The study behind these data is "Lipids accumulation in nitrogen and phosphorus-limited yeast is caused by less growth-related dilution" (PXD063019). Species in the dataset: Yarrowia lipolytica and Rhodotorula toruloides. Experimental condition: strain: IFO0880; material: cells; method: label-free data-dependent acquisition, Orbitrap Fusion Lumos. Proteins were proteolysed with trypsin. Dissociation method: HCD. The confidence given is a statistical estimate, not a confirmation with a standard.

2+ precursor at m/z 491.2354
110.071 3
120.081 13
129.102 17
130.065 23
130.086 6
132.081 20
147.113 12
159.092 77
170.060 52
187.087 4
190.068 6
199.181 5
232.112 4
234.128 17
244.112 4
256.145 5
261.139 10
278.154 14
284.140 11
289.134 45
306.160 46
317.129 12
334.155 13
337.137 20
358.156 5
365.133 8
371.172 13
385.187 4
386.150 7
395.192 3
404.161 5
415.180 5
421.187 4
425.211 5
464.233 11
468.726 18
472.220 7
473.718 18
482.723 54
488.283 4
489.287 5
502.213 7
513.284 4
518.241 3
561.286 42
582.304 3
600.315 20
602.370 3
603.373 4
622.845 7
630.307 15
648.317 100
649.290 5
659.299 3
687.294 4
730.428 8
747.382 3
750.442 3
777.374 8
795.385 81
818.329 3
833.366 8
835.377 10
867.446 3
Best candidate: WFSPWMK [almost certain]
Precursor mass error: -1.6 ppm
Precursor neutral mass: 980.456 Da
Fragment annotation: immonium F 120.081 | y1-H2O 129.102 | y1-NH3 130.086 | y1 147.113 | immonium W 159.092 | int PW-CO 256.145 | y2 278.154 | int PW 284.140 | a2 306.160 | b2 334.155 | int SPW 371.172 | int PWM 415.180 | b3 421.187 | y3 464.233 | parent-NH3++ 482.723 | int SPWM 502.213 | b4 518.241 | y4 561.286 | y5-H2O 630.307 | y5 648.317 | y6-H2O 777.374 | y6 795.385